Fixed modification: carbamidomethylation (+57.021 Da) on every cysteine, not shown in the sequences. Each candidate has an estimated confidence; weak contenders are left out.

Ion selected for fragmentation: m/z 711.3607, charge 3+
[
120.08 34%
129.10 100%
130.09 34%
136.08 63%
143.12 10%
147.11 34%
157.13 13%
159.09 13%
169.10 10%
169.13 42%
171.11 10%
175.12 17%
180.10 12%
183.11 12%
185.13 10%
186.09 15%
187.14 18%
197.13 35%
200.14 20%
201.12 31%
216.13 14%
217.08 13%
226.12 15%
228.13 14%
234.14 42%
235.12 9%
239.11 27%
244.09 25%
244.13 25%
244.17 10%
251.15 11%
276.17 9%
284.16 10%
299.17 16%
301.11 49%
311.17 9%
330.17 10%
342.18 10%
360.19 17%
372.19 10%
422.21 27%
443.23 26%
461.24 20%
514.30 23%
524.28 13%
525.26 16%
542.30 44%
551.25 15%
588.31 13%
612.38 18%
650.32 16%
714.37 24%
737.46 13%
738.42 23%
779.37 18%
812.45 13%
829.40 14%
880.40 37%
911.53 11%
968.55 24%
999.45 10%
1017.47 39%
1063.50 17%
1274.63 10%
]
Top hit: KDQGIPVYTIHTEVEGMSK - confident
Mods: none
Formula: C93H150N24O31S
Explained intensity: 54%
Bond coverage: 12 of 18
Source protein: Probable 4-deoxy-4-formamido-L-arabinose-phosphoundecaprenol deformylase ArnD (arnD, B4ETL8)
Protein positions: 224-242
Order not fixed by the main ion series: K1-D2, G4-I5, P6-V7, Y8-I10, G16-M17
Assigned peaks: 147.11 = y1, 234.14 = y2, 422.21 = y4, 551.25 = y5, 650.32 = y6, 779.37 = y7, 880.40 = y8, 1017.47 = y9, 244.13 = b2, 372.19 = b3, 542.30 = b5, 738.42 = b7, 129.10 = y1-H2O, 130.09 = y1-NH3, 999.45 = y9-H2O, 226.12 = b2-H2O, 524.28 = b5-H2O, 525.26 = b5-NH3, 311.17 = b6-H2O++, 216.13 = a2, 514.30 = a5, 299.17 = int. QGI, 301.11 = int. DQG, 330.17 = int. TEV, 360.19 = int. PVY, 461.24 = int. PVYT, 136.08 = Imm-Y

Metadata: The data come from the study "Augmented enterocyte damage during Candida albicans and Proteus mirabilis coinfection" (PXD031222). Species in the dataset: Candida albicans and Proteus mirabilis HI4320. The sample: strain: HI4320; medium: KBM cell culture medium; treatment: none (unconditioned medium); time: 5 h. Protease: trypsin. Data were collected on Q Exactive HF.